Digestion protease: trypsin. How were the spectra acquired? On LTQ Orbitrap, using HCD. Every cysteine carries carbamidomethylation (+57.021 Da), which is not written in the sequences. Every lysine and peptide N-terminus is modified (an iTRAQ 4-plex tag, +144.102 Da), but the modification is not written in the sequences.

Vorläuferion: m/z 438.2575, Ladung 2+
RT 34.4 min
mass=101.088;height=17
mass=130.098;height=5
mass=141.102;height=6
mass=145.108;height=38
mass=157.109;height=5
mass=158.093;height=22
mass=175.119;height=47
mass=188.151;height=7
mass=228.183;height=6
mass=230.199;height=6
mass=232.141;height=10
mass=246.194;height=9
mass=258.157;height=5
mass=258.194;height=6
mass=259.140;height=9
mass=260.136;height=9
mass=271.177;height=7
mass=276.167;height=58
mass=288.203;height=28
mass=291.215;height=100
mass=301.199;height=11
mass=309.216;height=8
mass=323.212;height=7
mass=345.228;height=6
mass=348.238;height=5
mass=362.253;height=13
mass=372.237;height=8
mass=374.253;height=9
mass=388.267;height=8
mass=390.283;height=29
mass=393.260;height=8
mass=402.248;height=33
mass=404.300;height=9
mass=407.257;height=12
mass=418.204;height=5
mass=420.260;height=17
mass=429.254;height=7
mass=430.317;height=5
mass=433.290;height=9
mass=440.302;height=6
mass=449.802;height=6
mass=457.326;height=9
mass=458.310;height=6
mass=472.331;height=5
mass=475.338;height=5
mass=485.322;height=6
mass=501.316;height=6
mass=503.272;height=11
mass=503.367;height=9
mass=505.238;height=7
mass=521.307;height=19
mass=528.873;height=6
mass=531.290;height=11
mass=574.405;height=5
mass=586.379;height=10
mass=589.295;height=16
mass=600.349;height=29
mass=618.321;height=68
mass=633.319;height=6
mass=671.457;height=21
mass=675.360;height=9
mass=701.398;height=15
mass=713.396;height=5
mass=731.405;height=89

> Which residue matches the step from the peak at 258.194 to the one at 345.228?
Delta = 87.034; match: serine (S) (residue mass 87.032).

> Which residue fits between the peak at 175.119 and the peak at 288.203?
The spacing of 113.084 matches leucine or isoleucine (L/I), whose residue mass is 113.084.

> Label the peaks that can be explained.
175.119 y1 +R | 288.203 y2 +L | 618.321 y6 | 258.194 b1 +L | 345.228 b2 +S | 402.248 b3 +G | 531.290 b4 +E | 701.398 b6 +GL | 157.109 y1-18 | 158.093 y1-17 | 271.177 y2-17 | 230.199 a1 | 374.253 a3 | 429.254 prec-18^2+ | 145.108 tag ion

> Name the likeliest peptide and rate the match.
LSGEGLR
Conf.: 85%
Other candidates: something unlisted, 15%

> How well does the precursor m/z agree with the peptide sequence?
The calculated m/z comes out at 438.2570, for an error of +1.2 ppm.